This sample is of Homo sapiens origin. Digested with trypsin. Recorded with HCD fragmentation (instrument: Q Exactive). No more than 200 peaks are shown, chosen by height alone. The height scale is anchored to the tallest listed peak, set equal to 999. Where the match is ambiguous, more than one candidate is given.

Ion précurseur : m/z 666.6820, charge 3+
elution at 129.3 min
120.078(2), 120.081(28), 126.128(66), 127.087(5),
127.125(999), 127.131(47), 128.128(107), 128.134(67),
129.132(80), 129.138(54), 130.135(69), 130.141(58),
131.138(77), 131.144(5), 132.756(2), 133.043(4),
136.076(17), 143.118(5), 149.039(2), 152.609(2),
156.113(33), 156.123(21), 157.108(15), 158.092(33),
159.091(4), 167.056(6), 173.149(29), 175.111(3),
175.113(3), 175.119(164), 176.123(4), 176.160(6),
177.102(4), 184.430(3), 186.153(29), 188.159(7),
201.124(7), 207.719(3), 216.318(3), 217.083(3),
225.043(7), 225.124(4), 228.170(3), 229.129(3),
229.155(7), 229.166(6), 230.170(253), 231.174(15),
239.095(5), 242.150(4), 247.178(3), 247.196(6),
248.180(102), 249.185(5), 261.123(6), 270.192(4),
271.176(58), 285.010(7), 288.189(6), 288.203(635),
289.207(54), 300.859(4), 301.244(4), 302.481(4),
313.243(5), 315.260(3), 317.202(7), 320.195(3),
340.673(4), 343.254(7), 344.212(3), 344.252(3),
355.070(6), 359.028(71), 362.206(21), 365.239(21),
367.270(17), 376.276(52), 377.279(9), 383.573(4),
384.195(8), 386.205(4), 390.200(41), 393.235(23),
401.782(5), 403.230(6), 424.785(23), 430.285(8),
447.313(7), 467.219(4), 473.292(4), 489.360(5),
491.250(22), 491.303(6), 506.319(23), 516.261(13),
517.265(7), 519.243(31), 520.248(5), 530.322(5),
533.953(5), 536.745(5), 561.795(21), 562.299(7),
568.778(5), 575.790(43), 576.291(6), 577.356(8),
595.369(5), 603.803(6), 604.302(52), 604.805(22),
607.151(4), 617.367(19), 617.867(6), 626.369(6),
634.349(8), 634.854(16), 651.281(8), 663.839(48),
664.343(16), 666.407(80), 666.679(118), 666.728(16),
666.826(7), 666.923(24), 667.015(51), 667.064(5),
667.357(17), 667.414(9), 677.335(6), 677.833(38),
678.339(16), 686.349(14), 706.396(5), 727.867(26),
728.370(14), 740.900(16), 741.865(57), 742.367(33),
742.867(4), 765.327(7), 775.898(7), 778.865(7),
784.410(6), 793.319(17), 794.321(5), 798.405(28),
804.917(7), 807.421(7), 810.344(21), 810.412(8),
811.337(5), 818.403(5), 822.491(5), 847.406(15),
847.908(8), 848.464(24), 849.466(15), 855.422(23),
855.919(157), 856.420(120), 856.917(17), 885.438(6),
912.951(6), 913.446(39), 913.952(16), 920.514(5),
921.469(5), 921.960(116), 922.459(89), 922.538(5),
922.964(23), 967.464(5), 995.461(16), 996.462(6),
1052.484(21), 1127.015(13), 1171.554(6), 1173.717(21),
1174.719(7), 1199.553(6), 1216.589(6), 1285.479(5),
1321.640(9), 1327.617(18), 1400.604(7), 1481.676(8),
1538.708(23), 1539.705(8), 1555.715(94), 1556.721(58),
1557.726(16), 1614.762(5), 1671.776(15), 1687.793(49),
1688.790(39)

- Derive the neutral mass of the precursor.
  The calculation (m/z − 1.00728) × 3 returns 1997.024 Da.

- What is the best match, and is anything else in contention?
  1. (tmt)-C(cam)EC(cam)NK(tmt)GFQLDLR: firm

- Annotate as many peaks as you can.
  175.12: y1, 288.20: y2, 403.23: y3, 848.46: y7, 804.92: y11^2+, 390.20: b1, 519.24: b2, 793.32: b4, 575.79: b5^2+, 604.30: b6^2+, 677.83: b7^2+, 741.87: b8^2+, 798.41: b9^2+, 855.92: b10^2+, 157.11: y1-18, 158.09: y1-17, 270.19: y2-18, 271.18: y2-17, 386.21: y3-17, 847.41: b10-17^2+, 362.21: a1, 491.25: a2, 651.28: a3, 666.68: precursor^3+, 242.15: int QL, 120.08: immonium F, 133.04: immonium C(cam), 230.17: whole tag, 126.13: tag reporter, 127.13: tag reporter, 127.13: tag reporter, 128.13: tag reporter, 128.13: tag reporter, 129.13: tag reporter, 129.14: tag reporter, 130.14: tag reporter, 130.14: tag reporter, 131.14: tag reporter, 131.14: tag reporter, 176.12: y1 iso1, 231.17: whole tag iso1, 289.21: y2 iso1, 520.25: b2 iso1, 576.29: b5^2+ iso1, 604.81: b6^2+ iso1, 678.34: b7^2+ iso1, 742.37: b8^2+ iso1, 742.87: b8^2+ iso2, 794.32: b4 iso1, 847.91: b10-17^2+ iso1, 849.47: y7 iso1, 856.42: b10^2+ iso1, 856.92: b10^2+ iso2

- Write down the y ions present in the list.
  y1, y2, y3, y7 and y11.

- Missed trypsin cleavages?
  Missed cleavage count: 1; located after K5.